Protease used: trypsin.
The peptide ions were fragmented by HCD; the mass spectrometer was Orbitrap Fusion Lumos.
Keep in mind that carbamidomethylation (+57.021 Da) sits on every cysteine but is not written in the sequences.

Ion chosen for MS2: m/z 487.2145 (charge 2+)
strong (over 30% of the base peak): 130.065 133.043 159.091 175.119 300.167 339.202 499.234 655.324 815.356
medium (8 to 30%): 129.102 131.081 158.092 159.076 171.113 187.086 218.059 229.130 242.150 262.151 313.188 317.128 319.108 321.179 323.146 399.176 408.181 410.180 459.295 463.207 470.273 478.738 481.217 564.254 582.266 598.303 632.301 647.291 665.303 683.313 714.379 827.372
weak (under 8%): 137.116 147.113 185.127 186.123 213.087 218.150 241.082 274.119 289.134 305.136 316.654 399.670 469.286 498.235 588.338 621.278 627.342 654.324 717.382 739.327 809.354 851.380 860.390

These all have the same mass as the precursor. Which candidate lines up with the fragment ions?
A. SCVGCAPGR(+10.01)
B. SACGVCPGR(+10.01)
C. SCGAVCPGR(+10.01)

Option B, SACGVCPGR(+10.01).

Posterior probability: 99%
Ions assigned: a2 (131.08), immonium C(cam) (133.04), b2 (159.08), y1 (185.13), y2 (242.15), internal CGV (317.13), b3 (319.11), y3 (339.20), y7-NH3++ (399.67), y7++ (408.18), y4 (499.23), y5 (598.30), y6 (655.32), y7 (815.36)